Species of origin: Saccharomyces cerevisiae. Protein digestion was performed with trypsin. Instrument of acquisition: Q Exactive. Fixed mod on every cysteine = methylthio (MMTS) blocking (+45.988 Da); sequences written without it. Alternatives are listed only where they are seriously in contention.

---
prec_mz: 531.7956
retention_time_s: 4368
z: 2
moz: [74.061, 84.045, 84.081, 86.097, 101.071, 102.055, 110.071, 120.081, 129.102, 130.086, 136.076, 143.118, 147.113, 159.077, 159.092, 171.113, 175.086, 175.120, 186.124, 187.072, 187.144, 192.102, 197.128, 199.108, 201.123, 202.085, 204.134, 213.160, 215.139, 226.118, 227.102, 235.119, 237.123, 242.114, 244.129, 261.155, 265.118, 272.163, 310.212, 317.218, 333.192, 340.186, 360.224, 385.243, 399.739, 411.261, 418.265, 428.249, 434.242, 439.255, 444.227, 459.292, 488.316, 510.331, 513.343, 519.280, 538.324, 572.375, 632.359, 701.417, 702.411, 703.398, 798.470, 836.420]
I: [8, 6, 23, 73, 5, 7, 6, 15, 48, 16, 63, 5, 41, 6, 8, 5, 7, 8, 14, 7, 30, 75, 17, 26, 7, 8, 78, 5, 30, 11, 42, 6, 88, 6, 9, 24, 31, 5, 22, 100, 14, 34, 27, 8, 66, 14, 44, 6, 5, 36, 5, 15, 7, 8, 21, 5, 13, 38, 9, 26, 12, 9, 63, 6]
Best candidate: YTPELVVNK [confident, 99%]
Mods: none; Elemental formula: C49H79N11O15; Theoretical neutral mass: 1061.5757 Da; Error: +0.9 ppm; Share of listed intensity explained: 51%; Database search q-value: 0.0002; Protein: UBX domain-containing protein 2 (UBX2, Q04228); Residues: 351-359; Taxon: Saccharomyces cerevisiae; Order not shown by the fragments: Y1-T2
Marked peaks:
  147.113 y1 +K
  261.155 y2 +N
  360.224 y3 +V
  459.292 y4 +V
  572.375 y5 +L
  701.417 y6 +E
  798.470 y7 +P
  399.739 y7++
  265.118 b2 +YT
  129.102 y1-H2O
  130.086 y1-NH3
  244.129 y2-NH3
  237.123 a2
  340.186 int PEL
  439.255 int PELV
  538.324 int PELVV
  74.061 Imm-T
  84.045 Imm-E-H2O
  84.081 Imm-K-NH3
  86.097 Imm-L/I
  102.055 Imm-E
  136.076 Imm-Y